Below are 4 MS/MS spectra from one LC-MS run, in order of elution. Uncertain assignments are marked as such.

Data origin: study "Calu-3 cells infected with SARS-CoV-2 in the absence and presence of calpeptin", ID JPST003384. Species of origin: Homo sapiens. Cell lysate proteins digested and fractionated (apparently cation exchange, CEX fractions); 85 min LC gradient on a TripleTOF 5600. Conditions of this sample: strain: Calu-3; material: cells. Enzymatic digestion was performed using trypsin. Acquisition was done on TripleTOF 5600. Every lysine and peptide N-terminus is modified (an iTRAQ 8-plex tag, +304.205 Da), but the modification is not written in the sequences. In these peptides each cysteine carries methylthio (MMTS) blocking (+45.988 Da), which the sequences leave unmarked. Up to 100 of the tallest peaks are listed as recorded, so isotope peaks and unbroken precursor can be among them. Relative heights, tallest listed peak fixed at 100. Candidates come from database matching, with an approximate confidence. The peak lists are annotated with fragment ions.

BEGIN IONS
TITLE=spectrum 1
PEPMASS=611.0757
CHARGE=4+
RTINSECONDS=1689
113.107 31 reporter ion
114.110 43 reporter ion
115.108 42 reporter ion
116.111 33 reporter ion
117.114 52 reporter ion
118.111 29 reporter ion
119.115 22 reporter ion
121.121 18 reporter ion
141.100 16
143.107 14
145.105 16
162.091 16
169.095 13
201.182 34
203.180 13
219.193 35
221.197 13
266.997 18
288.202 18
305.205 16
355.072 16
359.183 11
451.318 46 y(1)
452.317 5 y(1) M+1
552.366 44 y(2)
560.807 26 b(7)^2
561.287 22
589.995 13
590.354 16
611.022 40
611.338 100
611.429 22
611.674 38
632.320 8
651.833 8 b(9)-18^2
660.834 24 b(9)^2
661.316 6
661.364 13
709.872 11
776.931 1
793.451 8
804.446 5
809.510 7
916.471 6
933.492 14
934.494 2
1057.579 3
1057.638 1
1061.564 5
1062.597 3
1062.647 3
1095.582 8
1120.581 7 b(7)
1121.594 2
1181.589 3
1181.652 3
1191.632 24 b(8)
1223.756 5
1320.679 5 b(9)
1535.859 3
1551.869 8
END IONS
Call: RSELSQDAEPAGSQETK
Posterior probability: 90%
Elemental formula: C87[13C]14H169N29[15N]2O38 | Precursor error: +3.3 ppm | Matched intensity: 42%

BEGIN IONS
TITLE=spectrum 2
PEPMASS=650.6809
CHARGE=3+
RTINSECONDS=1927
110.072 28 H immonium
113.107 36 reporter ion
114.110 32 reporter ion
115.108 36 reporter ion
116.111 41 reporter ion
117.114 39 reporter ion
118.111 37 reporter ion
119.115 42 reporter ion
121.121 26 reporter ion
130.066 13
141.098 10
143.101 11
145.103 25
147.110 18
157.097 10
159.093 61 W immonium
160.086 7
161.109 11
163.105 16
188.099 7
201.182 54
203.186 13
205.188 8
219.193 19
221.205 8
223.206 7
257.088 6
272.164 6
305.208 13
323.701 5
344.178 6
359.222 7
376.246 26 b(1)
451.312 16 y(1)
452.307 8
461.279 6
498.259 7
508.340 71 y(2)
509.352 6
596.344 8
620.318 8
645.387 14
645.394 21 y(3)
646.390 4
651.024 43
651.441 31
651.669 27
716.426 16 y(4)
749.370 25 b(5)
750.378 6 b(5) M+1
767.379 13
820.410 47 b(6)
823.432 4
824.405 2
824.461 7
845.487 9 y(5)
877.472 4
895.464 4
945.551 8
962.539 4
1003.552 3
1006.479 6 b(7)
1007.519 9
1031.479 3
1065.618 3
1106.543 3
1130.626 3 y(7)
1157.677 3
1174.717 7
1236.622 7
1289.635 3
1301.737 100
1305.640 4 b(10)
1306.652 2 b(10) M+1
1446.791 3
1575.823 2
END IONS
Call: ASNGDAWVEAHGK
Posterior probability: 99%
Elemental formula: C71[13C]14H132N24[15N]2O26 | Precursor error: -0.4 ppm | Matched intensity: 50%

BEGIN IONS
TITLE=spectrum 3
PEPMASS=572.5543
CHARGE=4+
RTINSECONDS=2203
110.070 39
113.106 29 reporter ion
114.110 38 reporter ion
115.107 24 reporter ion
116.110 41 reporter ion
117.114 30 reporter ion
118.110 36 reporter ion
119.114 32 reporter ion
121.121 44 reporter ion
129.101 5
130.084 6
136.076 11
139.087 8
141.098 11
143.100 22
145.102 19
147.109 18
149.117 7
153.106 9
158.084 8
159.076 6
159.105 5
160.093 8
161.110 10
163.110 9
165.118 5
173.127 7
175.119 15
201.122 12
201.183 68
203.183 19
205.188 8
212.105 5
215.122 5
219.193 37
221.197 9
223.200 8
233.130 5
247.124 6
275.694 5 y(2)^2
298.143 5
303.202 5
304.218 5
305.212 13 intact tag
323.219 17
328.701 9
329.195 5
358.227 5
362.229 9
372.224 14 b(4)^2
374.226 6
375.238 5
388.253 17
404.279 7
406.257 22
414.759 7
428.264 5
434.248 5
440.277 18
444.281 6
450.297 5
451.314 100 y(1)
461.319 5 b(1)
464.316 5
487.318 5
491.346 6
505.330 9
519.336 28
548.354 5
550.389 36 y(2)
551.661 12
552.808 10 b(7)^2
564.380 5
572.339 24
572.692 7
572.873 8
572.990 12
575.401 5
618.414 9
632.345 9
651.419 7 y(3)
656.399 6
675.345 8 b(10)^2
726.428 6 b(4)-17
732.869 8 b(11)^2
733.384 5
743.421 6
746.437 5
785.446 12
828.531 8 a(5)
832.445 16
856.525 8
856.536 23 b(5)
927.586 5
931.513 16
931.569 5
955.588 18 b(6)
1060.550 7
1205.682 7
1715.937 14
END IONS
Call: RGPQLVCTGSDDGTVK
Posterior probability: 99%
Elemental formula: C81[13C]14H163N27[15N]2O31S2 | Precursor error: -1.8 ppm | Matched intensity: 39%

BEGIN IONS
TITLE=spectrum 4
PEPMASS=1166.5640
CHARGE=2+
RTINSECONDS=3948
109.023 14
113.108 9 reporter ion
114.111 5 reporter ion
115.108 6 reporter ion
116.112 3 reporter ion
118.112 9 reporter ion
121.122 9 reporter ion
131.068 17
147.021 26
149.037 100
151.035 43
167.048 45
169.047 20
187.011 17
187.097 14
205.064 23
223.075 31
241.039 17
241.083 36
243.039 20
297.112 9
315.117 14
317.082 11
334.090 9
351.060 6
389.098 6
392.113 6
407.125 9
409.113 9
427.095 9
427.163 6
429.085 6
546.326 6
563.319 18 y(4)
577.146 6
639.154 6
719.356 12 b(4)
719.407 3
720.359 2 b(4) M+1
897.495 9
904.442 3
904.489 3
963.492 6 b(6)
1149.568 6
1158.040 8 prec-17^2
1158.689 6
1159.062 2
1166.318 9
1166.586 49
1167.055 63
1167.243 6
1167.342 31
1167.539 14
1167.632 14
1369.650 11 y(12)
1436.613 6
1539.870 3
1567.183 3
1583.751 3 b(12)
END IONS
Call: GQNDLMGTAEDFADQFLR
Posterior probability: 60%